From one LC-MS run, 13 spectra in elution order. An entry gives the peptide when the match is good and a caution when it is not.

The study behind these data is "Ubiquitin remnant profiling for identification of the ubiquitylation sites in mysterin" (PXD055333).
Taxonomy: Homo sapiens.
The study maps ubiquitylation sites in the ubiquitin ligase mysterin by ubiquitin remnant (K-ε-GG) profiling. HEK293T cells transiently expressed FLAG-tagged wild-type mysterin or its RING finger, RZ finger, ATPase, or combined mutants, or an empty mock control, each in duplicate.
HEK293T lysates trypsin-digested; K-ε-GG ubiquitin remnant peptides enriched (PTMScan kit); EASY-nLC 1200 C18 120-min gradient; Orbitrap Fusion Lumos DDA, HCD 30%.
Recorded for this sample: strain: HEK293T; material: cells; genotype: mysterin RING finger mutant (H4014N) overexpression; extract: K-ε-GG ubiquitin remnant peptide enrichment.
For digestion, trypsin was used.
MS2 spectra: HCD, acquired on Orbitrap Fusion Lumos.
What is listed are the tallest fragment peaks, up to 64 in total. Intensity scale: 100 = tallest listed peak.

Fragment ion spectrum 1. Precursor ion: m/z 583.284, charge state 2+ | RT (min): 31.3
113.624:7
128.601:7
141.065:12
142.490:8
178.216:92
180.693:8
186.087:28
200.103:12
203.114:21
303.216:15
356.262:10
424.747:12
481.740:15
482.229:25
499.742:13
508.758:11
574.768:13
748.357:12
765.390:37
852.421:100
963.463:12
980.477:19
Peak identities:
| m/z | ion |
|---|---|
| 303.216 | y2+ |
| 765.390 | y6+ |
| 852.421 | y7+ |
| 980.477 | y8+ |
| 186.087 | b3+ |
| 748.357 | y6-NH3+ |
| 963.463 | y8-NH3+ |
| 481.740 | y8-H2O++ |
| 482.229 | y8-NH3++ |
| 574.768 | precursor-NH3++ |
| 200.103 | internal-AQ |
ID: GGAQSGEFEKR
Assignment confidence: 0.90
Modified residues: none; Backbone bonds with an ion: 4 of 10; Neutral mass: 1164.553 Da

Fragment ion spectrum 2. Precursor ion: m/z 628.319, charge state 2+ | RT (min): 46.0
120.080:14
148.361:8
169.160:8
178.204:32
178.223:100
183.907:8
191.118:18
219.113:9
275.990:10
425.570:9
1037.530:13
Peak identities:
| m/z | ion |
|---|---|
| 1037.530 | y8+ |
| 219.113 | b2+ |
| 191.118 | a2+ |
| 120.080 | imm(F) |
ID: AFEAVDK(gg)AYK
Assignment confidence: 0.55
Next best: AFEAVDKAYK(gg) 0.05
Neutral mass: 1254.623 Da

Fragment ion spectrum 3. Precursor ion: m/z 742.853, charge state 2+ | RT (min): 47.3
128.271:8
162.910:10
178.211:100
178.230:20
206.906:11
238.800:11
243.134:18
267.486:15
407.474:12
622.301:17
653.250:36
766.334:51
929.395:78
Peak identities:
| m/z | ion |
|---|---|
| 653.250 | y5+ |
| 766.334 | y6+ |
| 929.395 | y7+ |
| 243.134 | b2+ |
ID: LEAK(gg)YLC(cam)SAC(cam)R
Assignment confidence: 0.90
Modified residues: a diglycine remnant of ubiquitin on K4, carbamidomethylation on C7 and carbamidomethylation on C10; Backbone bonds with an ion: 4 of 10; Neutral mass: 1483.691 Da

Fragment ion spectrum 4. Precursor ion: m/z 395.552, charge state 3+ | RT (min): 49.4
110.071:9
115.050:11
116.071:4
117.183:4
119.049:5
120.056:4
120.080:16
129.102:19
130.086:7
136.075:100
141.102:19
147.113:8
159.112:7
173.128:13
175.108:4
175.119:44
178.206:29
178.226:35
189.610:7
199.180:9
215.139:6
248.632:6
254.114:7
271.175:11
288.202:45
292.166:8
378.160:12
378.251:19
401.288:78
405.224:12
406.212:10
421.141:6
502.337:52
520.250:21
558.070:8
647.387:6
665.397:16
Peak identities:
| m/z | ion |
|---|---|
| 175.119 | y1+ |
| 288.202 | y2+ |
| 401.288 | y3+ |
| 502.337 | y4+ |
| 665.397 | y5+ |
| 406.212 | b2+ |
| 520.250 | b3+ |
| 271.175 | y2-NH3+ |
| 647.387 | y5-H2O+ |
| 215.139 | internal-TL |
| 136.075 | imm(Y) |
ID: K(gg)YNYTLLR
Assignment confidence: 0.99
Modified residues: a diglycine remnant of ubiquitin on K1; Backbone bonds with an ion: 6 of 7; Neutral mass: 1183.634 Da

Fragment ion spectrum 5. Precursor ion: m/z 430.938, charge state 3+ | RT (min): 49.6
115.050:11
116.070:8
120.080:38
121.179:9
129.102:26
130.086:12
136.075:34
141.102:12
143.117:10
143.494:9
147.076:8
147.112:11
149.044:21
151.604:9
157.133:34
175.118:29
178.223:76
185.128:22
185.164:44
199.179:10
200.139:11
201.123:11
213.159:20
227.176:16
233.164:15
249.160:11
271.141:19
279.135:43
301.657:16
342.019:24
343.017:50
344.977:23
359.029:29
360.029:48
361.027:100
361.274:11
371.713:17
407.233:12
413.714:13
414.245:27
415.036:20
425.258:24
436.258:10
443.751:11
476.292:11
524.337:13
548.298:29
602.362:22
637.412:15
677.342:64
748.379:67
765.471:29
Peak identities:
| m/z | ion |
|---|---|
| 175.118 | y1+ |
| 425.258 | y3+ |
| 637.412 | y5+ |
| 765.471 | y6+ |
| 213.159 | b2+ |
| 185.164 | a2+ |
ID: VLAK(gg)QLVHLR
Assignment confidence: 0.90
Modified residues: a diglycine remnant of ubiquitin on K4; Backbone bonds with an ion: 5 of 9; Neutral mass: 1289.792 Da

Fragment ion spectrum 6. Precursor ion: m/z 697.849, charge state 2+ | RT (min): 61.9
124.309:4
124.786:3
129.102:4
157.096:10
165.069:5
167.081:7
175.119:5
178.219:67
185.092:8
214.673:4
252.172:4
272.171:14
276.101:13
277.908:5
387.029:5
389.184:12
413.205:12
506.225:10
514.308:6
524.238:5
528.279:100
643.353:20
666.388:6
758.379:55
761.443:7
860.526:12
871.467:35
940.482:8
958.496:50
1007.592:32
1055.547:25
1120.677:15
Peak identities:
| m/z | ion |
|---|---|
| 175.119 | y1+ |
| 272.171 | y2+ |
| 514.308 | y3+ |
| 643.353 | y4+ |
| 758.379 | y5+ |
| 871.467 | y6+ |
| 958.496 | y7+ |
| 1055.547 | y8+ |
| 528.279 | y8++ |
| 524.238 | b5+ |
| 940.482 | y7-H2O+ |
| 506.225 | b5-H2O+ |
| 157.096 | internal-PS-CO |
| 167.081 | internal-PS-H2O |
| 185.092 | internal-PS |
| 413.205 | internal-DLPS |
ID: (pyro)-QDLPSLDEK(gg)PR
Assignment confidence: 0.99
Modified residues: cyclisation to pyroglutamate on the N-terminus and a diglycine remnant of ubiquitin on K9; Backbone bonds with an ion: 8 of 10; Neutral mass: 1393.683 Da

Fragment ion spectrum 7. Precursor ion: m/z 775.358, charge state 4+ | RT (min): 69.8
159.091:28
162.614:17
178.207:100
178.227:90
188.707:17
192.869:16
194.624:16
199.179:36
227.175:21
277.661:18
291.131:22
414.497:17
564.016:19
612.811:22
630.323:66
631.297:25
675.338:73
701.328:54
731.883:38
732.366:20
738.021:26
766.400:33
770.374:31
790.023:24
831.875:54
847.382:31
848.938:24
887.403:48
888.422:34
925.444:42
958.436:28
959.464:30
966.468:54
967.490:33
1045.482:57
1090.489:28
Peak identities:
| m/z | ion |
|---|---|
| 701.328 | y5+ |
| 887.403 | y6+ |
| 958.436 | y7+ |
| 831.875 | y13++ |
| 966.468 | b9+ |
| 675.338 | b13++ |
| 738.021 | b21+++ |
| 159.091 | imm(W) |
ID: K(gg)QSHAASAAPQASSPPDYTMAWAEYYR
Assignment confidence: 0.60
Neutral mass: 3097.403 Da

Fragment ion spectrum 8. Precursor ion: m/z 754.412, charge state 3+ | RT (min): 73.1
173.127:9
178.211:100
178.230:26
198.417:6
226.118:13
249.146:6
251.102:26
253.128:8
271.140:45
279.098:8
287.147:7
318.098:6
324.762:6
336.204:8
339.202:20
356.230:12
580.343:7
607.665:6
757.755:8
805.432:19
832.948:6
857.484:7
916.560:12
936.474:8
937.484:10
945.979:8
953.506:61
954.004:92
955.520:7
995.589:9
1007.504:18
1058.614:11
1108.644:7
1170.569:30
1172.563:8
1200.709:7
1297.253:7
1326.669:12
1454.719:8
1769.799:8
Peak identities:
| m/z | ion |
|---|---|
| 805.432 | y7+ |
| 936.474 | y8+ |
| 1007.504 | y9+ |
| 1170.569 | y10+ |
| 1326.669 | y12+ |
| 1454.719 | y13+ |
| 953.506 | y17++ |
| 356.230 | b2+ |
| 339.202 | b2-NH3+ |
| 580.343 | internal-PQLLQ |
| 954.004 | y17++ isotope |
ID: LK(gg)PQLLQGVYAMGFNRPSK
Assignment confidence: 0.90
Modified residues: a diglycine remnant of ubiquitin on K2; Backbone bonds with an ion: 7 of 18; Neutral mass: 2260.214 Da

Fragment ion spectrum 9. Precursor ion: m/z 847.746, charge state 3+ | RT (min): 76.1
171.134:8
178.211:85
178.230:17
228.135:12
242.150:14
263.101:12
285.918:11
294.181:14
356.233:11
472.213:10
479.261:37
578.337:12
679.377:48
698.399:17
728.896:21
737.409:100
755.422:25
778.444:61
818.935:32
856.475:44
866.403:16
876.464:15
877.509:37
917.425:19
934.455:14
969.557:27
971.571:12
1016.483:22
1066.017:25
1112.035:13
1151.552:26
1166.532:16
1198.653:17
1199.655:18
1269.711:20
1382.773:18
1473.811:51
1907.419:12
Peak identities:
| m/z | ion |
|---|---|
| 294.181 | y2+ |
| 479.261 | y4+ |
| 578.337 | y5+ |
| 679.377 | y6+ |
| 778.444 | y7+ |
| 877.509 | y8+ |
| 1473.811 | y12+ |
| 737.409 | y12++ |
| 818.935 | y13++ |
| 728.896 | y12-NH3++ |
| 228.135 | internal-NL |
| 263.101 | internal-DF |
ID: GDFDENLNYPEQK(gg)VVTVGQFK
Assignment confidence: 0.90
Modified residues: a diglycine remnant of ubiquitin on K13; Backbone bonds with an ion: 8 of 20; Neutral mass: 2540.216 Da

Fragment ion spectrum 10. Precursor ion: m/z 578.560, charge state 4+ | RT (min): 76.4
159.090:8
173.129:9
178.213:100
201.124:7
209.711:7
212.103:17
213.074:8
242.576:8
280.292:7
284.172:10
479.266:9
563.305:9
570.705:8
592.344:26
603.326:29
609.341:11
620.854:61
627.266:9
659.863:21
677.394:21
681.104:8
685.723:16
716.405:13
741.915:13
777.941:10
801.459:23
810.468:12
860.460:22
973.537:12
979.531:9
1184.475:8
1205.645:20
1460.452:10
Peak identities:
| m/z | ion |
|---|---|
| 860.460 | y6+ |
| 973.537 | y7+ |
| 592.344 | y9++ |
| 620.854 | y10++ |
| 677.394 | y11++ |
| 741.915 | y12++ |
| 627.266 | b6-H2O+ |
ID: EADTVELAELGPLLEEKGK(gg)R
Assignment confidence: 0.45
Next best: EADTVELAELGPLLEEK(gg)GKR 0.45
Neutral mass: 2310.211 Da

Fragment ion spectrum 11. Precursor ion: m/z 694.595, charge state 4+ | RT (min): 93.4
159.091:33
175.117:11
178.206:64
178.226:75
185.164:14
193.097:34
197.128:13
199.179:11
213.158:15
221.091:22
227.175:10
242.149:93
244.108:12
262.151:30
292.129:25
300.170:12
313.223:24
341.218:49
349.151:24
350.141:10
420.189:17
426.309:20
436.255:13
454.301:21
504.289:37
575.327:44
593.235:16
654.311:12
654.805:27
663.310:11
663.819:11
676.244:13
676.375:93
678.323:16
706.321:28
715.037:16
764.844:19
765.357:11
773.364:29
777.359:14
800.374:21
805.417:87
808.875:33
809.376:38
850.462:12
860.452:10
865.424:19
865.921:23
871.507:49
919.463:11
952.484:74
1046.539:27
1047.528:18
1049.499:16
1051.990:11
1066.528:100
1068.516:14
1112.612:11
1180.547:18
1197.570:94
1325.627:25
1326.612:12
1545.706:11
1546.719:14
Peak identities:
| m/z | ion |
|---|---|
| 175.117 | y1+ |
| 262.151 | y2+ |
| 504.289 | y3+ |
| 575.327 | y4+ |
| 676.375 | y5+ |
| 805.417 | y6+ |
| 952.484 | y7+ |
| 1066.528 | y8+ |
| 1197.570 | y9+ |
| 1325.627 | y10+ |
| 663.310 | y10++ |
| 1545.706 | y12+ |
| 773.364 | y12++ |
| 808.875 | y13++ |
| 865.424 | y14++ |
| 242.149 | b3+ |
| 341.218 | b4+ |
| 454.301 | b5+ |
| 860.452 | b9+ |
| 1046.539 | b10+ |
| 1049.499 | y8-NH3+ |
| 1180.547 | y9-NH3+ |
| 654.311 | y10-H2O++ |
| 654.805 | y10-NH3++ |
| 764.844 | y12-NH3++ |
| 800.374 | y13-NH3++ |
| 313.223 | a4+ |
| 426.309 | a5+ |
| 185.164 | internal-LV-CO |
| 193.097 | internal-GY-CO |
| 213.158 | internal-LV |
| 221.091 | internal-GY |
| 244.108 | internal-GW |
| 292.129 | internal-YQ |
| 300.170 | internal-WL |
| 349.151 | internal-GYQ |
| 420.189 | internal-AGYQ |
| 159.091 | imm(W) |
| 809.376 | y13++ isotope |
| 865.921 | y14++ isotope |
| 1546.719 | y12+ isotope |
ID: GALVLGYEGWLAGYQMNFETAK(gg)SR
Assignment confidence: 0.99
Modified residues: a diglycine remnant of ubiquitin on K22; Backbone bonds with an ion: 17 of 23; Neutral mass: 2774.351 Da

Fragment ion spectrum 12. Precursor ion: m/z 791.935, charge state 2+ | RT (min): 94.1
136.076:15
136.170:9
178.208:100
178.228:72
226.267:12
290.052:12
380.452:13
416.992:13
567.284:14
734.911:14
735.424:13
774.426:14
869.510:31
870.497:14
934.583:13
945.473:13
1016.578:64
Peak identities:
| m/z | ion |
|---|---|
| 869.510 | y7+ |
| 1016.578 | y8+ |
| 567.284 | b5+ |
| 136.076 | imm(Y) |
ID: (pyro)-QAAAK(gg)FYSFLVLK
Assignment confidence: 0.60
Neutral mass: 1581.855 Da

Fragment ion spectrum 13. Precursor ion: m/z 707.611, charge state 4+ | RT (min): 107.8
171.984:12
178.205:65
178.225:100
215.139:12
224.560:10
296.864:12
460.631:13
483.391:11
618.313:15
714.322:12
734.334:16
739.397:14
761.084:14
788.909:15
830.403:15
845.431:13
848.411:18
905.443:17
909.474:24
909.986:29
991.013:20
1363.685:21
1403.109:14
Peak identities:
| m/z | ion |
|---|---|
| 848.411 | y6+ |
| 788.909 | y13++ |
| 909.474 | y16++ |
| 991.013 | y17++ |
| 734.334 | b6+ |
| 830.403 | y6-H2O+ |
ID: FQALC(cam)NLYGAITIAQAMIFC(cam)HTRK
Assignment confidence: 0.60
Neutral mass: 2826.415 Da